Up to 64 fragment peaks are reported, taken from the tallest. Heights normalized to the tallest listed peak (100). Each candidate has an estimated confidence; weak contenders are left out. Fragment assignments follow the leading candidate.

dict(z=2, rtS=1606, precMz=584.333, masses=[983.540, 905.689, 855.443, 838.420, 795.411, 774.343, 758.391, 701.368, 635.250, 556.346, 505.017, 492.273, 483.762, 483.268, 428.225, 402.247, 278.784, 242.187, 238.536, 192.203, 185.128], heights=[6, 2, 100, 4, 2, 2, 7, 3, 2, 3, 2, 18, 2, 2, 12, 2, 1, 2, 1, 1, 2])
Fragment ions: b2 (185.13), internal IK (242.19), y4 (402.25), y9^2 (428.23), y10-17^2 (483.76), y10^2 (492.27), y7 (701.37), y8 (758.39), y9-17 (838.42), y9 (855.44), y10 (983.54)
Peptide call: AIKPGNNAGLGR, probability 0.90
Modifications: none
Chemical formula: C49H86N18O15
Theoretical neutral mass: 1166.6520 Da
Matched intensity: 90%
Bond coverage: 5 of 11
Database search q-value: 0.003
Protein match: Large ribosomal subunit protein bL27 (rpmA, Q8KCB7)
Protein positions: 44-55
Termini: one end was not made by the enzyme
Order not fixed by the main ion series: A1-I2, N6-A8, G9-R12

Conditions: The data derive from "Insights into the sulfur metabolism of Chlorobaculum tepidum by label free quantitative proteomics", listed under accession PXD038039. Species of origin: Chlorobaculum tepidum TLS. Sample details: material: extracellular sulfur globules; time: 20 hours post incubation. Proteolysis was carried out with trypsin. Fragmentation technique: HCD.